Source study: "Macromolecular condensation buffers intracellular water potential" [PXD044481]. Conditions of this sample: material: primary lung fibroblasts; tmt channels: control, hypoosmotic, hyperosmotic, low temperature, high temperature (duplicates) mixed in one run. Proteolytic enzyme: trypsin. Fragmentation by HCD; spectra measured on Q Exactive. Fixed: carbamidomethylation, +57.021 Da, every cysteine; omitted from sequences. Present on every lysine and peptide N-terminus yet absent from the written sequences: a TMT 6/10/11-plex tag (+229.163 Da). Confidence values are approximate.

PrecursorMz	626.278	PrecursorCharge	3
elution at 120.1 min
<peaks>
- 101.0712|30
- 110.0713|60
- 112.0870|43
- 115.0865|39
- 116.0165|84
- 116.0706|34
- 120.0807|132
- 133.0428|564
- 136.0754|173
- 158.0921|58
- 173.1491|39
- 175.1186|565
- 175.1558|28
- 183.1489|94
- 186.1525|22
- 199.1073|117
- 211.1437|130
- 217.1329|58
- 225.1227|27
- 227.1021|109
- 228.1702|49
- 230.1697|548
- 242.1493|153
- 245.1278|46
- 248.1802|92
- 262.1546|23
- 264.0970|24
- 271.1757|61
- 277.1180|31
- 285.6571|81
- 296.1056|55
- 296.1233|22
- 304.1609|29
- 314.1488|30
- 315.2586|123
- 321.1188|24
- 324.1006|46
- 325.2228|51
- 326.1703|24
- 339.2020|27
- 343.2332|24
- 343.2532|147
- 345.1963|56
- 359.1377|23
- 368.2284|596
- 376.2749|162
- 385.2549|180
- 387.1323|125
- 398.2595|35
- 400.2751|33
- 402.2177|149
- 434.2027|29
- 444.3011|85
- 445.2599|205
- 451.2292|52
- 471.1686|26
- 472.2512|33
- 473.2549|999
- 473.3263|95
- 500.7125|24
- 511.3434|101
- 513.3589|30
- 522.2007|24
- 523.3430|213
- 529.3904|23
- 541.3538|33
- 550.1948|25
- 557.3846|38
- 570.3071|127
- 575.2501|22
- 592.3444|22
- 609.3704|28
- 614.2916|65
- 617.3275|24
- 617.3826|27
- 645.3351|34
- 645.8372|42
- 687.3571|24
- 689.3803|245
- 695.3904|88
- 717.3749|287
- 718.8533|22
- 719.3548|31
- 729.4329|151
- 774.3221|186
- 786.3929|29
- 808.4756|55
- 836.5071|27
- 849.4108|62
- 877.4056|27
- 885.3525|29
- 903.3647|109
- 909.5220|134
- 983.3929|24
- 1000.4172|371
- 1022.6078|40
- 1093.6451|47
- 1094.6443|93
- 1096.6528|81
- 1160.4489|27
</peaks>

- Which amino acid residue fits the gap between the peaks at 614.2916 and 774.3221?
  Between the peaks lies a gap of 160.0305, matching cysteine (C) with carbamidomethylation, for which the residue mass is 160.0306.

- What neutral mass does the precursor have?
  A neutral mass of 1875.812 Da follows from (m/z − 1.00728) × 3.

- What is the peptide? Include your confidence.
  DGAPFCPECYFER, probability 0.99

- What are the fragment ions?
  immonium R-NH3 112.09; immonium F 120.08; immonium C(cam) 133.04; immonium Y 136.08; y1-NH3 158.09; y1 175.12; intact tag 230.17; y2 304.16; b1 345.20; int CPE 387.13; b2 402.22; y3-NH3 434.20; a3 445.26; y3 451.23; int CYF 471.17; b3 473.25; y7²⁺ 500.71; int PECY 550.19; b4 570.31; y4 614.29; a5 689.38; b5 717.37; y5 774.32; a6 849.41; b6 877.41; y6-H2O 885.35; y6 903.36; y7-NH3 983.39; y7 1000.42; y8 1160.45

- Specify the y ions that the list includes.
  y1, y2, y3, y4, y5, y6, y7 and y8.

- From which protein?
  Transforming growth factor beta-1-induced transcript 1 protein (Tgfb1i1, Q62219), residues 270 to 282.

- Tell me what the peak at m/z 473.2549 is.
  m/z 473.2549 represents b3, namely the first 3 residues (DGA), charge 1+.

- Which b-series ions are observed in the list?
  b1, b2, b3, b4, b5 and b6.